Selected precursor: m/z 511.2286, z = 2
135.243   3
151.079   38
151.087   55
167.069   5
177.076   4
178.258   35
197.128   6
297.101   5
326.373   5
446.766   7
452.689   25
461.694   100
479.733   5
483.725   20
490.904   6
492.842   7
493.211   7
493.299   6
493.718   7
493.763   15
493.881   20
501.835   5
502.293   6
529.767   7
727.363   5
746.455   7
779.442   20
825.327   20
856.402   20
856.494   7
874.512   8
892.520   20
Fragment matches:
y7	825.327
y8++	461.694
b2	197.128
b7	727.363
b8	856.402
y8-H2O++	452.689
Sequences that fit:
1. VPSKDAEEM[+15.9949]: secure
Modified residues: oxidation on M9
Formula: C41H68N10O18S
Theoretical neutral mass: 1020.4434 Da
Precursor error: -0.7 ppm
Backbone bonds with an ion: 4 of 8
Order taken from the database: S3-E7

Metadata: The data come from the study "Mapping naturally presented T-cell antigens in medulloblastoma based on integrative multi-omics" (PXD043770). Sample: Homo sapiens. Sample conditions: material: brain tumor tissue; clinical group: medulloblastoma; extract: HLA class I immunoprecipitation (W6/32). The peptides were analyzed without enzymatic digestion. Setup: Orbitrap Fusion Lumos, CID.